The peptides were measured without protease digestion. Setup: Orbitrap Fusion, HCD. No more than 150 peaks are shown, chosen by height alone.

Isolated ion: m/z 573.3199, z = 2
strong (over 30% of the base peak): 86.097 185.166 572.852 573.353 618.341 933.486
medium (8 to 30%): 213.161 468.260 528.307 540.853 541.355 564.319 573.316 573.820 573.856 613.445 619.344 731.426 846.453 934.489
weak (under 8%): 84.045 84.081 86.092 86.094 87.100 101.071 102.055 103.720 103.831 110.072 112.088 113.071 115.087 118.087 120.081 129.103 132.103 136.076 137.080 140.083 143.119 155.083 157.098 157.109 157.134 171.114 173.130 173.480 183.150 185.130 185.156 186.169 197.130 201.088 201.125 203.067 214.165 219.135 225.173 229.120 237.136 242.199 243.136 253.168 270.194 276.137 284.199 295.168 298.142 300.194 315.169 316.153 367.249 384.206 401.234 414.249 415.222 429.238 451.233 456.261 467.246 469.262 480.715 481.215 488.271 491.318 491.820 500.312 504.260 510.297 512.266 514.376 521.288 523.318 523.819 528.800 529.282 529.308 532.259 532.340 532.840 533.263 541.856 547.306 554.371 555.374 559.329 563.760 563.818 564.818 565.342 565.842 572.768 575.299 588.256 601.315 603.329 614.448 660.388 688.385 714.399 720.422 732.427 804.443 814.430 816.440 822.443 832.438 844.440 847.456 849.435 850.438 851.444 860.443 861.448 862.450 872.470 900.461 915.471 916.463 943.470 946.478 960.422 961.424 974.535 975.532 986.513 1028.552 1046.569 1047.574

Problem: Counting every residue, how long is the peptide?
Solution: Length: 10 residues.

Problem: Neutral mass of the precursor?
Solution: Result 1144.625 Da; calc: (m/z − 1.00728) × 2.

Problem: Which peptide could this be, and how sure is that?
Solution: VLSDLPRFQA, 99%

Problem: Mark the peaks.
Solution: 84.045: immonium Q-NH3; 86.097: immonium L/I; 87.100: immonium L/I iso1; 101.071: immonium Q; 112.088: immonium R-NH3; 120.081: immonium F; 173.130: LS-CO internal; 185.166: a2; 186.169: a2 iso1; 201.088: y2-NH3; 201.125: LS internal; 203.067: SD internal; 213.161: b2; 214.165: b2 iso1; 229.120: DL internal; 276.137: FQ internal; 298.142: LSD-H2O internal; 300.194: b3; 316.153: LSD internal; 367.249: LPR internal; 401.234: PRF internal; 415.222: b4; 429.238: LSDL internal; 456.261: b8-NH3²⁺; 467.246: y8²⁺; 500.312: a5; 504.260: y4-NH3; 510.297: b5-H2O; 521.288: y4; 528.307: b5; 528.800: b9²⁺; 529.308: b5 iso1; 564.319: precursor-H2O²⁺; 564.818: precursor-H2O²⁺ iso1; 601.315: y5-NH3; 618.341: y5; 619.344: y5 iso1; 714.399: y6-NH3; 731.426: y6; 732.427: y6 iso1; 846.453: y7; 847.456: y7 iso1; 915.471: y8-H2O; 916.463: y8-NH3; 933.486: y8; 934.489: y8 iso1; 1028.552: y9-H2O; 1046.569: y9; 1047.574: y9 iso1

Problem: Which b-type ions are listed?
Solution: b2, b3, b4, b5 and b9.

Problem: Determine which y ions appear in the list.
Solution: y4, y5, y6, y7, y8 and y9.

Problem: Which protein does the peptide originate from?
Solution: Proline-rich protein 5-like (PRR5L, Q6MZQ0), residues 31 to 40.

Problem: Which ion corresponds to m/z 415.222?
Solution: The ion b4 accounts for m/z 415.222: the first 4 residues (VLSD), charge 1+.